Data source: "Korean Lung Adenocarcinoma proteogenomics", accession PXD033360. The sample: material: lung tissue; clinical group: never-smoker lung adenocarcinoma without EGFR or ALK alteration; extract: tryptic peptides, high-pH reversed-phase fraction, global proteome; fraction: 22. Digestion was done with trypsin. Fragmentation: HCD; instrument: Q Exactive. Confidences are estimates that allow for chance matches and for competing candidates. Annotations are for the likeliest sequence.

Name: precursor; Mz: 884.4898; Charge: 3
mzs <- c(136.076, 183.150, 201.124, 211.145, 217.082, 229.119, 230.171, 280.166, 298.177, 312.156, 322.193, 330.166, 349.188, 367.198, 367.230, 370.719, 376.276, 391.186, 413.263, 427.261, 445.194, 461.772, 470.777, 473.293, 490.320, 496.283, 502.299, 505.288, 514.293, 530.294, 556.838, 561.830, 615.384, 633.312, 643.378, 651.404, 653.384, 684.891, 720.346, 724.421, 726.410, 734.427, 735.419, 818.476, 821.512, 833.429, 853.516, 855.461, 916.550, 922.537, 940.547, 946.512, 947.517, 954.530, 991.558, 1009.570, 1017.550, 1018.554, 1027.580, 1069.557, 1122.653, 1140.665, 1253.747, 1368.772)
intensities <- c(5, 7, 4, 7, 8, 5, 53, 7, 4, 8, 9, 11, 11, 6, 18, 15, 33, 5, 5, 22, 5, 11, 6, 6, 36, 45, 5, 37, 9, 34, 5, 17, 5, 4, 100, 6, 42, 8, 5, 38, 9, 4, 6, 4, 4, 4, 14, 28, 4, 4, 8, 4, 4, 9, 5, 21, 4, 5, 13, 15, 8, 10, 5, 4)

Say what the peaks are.
mz,ion
376.276,y1
490.320,y2
653.384,y3
724.421,y4
855.461,y5
954.530,y6
1069.557,y7
367.230,b1
530.294,b2
643.378,b3
322.193,b3++
370.719,b4++
853.516,b5
427.261,b5++
940.547,b6
470.777,b6++
1027.580,b7
514.293,b7++
1140.665,b8
1253.747,b9
1368.772,b10
684.891,b10++
735.419,b11++
473.293,y2-NH3
947.517,y15-H2O++
922.537,b6-H2O
461.772,b6-H2O++
1009.570,b7-H2O
505.288,b7-H2O++
1122.653,b8-H2O
561.830,b8-H2O++
726.410,b11-H2O++
502.299,a2
615.384,a3
183.150,LP-CO internal
201.124,LS internal
211.145,LP internal
217.082,DT internal
229.119,LD internal
280.166,PLS-H2O internal
298.177,PLS internal
312.156,LDT-H2O internal
330.166,LDT internal
445.194,DTLD internal
136.076,Y immonium
230.171,whole tag

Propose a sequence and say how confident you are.
(+229.16)-HYLPLSSILDTLDVMAYNK(+229.16) - confident